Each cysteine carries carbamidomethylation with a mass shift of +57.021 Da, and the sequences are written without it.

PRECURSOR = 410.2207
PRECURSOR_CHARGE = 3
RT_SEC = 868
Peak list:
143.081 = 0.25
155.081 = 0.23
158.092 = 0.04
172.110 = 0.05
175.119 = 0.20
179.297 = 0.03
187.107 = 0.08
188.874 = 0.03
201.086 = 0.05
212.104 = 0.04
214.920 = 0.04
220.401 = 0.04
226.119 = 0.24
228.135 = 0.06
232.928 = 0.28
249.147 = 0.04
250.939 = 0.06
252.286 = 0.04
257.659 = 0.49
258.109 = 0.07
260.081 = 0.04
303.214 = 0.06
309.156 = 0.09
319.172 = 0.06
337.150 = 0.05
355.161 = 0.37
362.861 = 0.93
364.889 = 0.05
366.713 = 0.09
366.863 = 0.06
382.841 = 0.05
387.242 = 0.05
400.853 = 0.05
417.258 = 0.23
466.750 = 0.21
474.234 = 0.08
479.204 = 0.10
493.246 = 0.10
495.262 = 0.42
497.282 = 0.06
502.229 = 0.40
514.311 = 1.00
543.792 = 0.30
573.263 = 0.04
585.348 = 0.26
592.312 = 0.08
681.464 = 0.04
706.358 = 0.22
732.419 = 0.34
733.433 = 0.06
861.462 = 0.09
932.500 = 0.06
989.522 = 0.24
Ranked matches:
1. AAPGAEFAPNKR (confidence 99%)
Modifications: none; Monoisotopic mass: 1227.6360 Da; Intensity explained: 78%; Backbone bonds with an ion: 10 of 11; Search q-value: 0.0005; Protein: Non-POU domain-containing octamer-binding protein (NONO, Q15233); Protein positions: 457-468; Observed mass: 1227.640 Da
Ion assignments: y1 at 175.119; y2 at 303.214; y3 at 417.258; y4 at 514.311; y4²⁺ at 257.659; y5 at 585.348; y6 at 732.419; y6²⁺ at 366.713; y7 at 861.462; y8 at 932.500; y8²⁺ at 466.750; y9 at 989.522; y9²⁺ at 495.262; y10²⁺ at 543.792; y10³⁺ at 362.861; b2 at 143.081; y1-NH3 at 158.092; y4-NH3 at 497.282; y4-NH3²⁺ at 249.147; int. PG at 155.081; int. AE at 201.086; int. PN at 212.104; int. APG at 226.119; int. GAE at 258.109; int. PGAE at 355.161; int. PGAEF at 502.229; int. PGAEFA at 573.263

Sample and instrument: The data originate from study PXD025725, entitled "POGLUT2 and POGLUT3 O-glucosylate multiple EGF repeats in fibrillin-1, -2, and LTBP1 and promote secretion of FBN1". Source organism: Homo sapiens. Sample conditions: strain: HEK293T; material: recombinant protein purified from conditioned medium; genotype: POGLUT2 and POGLUT3 double knockout; protein: FBN1 N-terminal fragment. The enzyme used for digestion was trypsin. These are HCD spectra acquired on Q Exactive.